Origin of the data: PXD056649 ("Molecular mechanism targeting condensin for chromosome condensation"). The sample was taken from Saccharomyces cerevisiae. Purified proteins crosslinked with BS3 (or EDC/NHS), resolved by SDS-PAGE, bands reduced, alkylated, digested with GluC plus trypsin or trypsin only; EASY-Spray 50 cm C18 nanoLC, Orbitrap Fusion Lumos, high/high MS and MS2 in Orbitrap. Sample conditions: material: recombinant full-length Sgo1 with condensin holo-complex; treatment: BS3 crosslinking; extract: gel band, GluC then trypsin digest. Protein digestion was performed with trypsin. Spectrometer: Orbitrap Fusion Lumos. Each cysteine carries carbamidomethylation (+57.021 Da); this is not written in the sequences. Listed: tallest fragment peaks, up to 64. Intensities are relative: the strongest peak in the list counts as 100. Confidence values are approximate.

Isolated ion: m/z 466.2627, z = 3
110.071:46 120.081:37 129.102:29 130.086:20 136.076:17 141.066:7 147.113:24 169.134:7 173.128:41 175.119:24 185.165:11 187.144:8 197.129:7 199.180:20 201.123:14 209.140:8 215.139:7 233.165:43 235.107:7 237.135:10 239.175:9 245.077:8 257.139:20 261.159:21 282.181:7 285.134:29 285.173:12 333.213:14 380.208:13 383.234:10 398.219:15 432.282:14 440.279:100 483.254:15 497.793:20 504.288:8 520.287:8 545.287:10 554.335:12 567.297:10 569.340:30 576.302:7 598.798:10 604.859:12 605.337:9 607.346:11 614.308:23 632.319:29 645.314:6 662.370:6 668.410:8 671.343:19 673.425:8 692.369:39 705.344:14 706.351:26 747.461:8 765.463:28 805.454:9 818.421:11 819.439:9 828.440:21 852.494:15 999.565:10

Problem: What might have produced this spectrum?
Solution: HFLFSPVHVSVK - 99%

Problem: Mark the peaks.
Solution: {"110.071": "imm H", "120.081": "imm F", "129.102": "y1-H2O", "130.086": "y1-NH3", "147.113": "y1", "169.134": "int(PV-CO)", "197.129": "int(PV)", "209.140": "int(VH-CO)", "233.165": "int(FL-CO)", "235.107": "int(FS)", "237.135": "int(VH)", "257.139": "a2", "261.159": "int(FL)", "285.134": "b2", "285.173": "y5^2", "333.213": "y3", "380.208": "b3-H2O", "383.234": "y7^2", "398.219": "b3", "432.282": "y4", "483.254": "b8^2", "520.287": "int(PVHVS)", "545.287": "b4", "567.297": "b10-H2O^2", "569.340": "y5", "576.302": "b10^2", "614.308": "b5-H2O", "632.319": "b5", "668.410": "y6", "765.463": "y7", "828.440": "b7", "852.494": "y8", "999.565": "y9"}
Further peaks fit a co-eluting peptide: SLEDFLSTSNRK, 3+, precursor 466.24. Ions: b2 201.123, y4 504.288, y5 605.337, y6 692.369, b6 705.344, y7 805.454